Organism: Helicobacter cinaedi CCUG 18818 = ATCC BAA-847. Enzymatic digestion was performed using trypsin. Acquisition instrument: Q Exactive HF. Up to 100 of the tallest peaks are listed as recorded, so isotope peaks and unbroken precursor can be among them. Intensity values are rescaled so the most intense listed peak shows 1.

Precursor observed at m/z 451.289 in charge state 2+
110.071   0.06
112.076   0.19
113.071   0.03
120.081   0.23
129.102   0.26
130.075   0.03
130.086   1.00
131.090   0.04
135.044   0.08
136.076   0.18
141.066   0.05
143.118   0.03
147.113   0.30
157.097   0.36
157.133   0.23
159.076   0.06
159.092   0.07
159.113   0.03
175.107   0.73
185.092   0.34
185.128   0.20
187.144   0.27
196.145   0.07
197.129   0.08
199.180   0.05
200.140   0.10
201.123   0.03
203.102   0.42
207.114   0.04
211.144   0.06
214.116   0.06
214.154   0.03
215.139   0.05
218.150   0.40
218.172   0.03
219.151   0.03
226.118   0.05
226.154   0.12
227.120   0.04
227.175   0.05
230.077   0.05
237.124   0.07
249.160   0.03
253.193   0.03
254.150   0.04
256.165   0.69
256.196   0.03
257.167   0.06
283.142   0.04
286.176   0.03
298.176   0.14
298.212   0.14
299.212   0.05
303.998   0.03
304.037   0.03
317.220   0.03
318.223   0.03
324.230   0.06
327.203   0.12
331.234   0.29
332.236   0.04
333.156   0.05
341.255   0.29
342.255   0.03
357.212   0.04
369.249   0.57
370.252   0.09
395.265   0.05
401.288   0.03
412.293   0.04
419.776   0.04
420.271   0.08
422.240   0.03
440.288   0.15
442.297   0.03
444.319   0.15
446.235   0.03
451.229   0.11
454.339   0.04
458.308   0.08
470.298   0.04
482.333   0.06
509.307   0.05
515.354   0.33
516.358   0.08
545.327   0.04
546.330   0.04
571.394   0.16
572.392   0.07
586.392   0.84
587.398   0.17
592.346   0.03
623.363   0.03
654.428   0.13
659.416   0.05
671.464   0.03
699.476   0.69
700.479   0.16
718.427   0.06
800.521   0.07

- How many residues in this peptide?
  The peptide has 9 residues.

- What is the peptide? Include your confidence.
  TTLAALIAK [almost certain]

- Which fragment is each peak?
  130.086 y1-NH3; 586.392 y6; 175.107 a2; 699.476 y7; 256.165 int(LAA); 369.249 int(LAAL); 203.102 b2; 218.150 y2; 185.092 b2-H2O; 515.354 y5; 147.113 y1; 331.234 y3; 187.144 int(TL-CO); 129.102 y1-H2O; 157.133 int(LA-CO); 185.128 int(LA); 587.398 y6 M+1; 700.479 y7 M+1; 444.319 y4; 298.212 int(ALI); 298.176 b3-H2O; 200.140 y2-H2O; 370.252 int(LAAL) M+1; 197.129 int(TL-H2O); 516.358 y5 M+1; 800.521 y8; 257.167 int(LAA) M+1; 227.175 int(LI); 215.139 int(TL); 199.180 int(LI-CO); 357.212 int(TLAA); 131.090 y1-NH3 M+1; 332.236 y3 M+1; 219.151 y2 M+1; 201.123 y2-NH3; 286.176 int(TLA)

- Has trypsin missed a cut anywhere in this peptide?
  No site was missed.

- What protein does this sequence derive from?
  Replication-associated recombination protein A (rarA, A0AAI8MN26), residues 52 to 60; it is shared, with other genes numbering 1.

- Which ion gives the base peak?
  That's y1-NH3 at m/z 130.086, in other words the last residue (K), charge 1+ after loss of ammonia.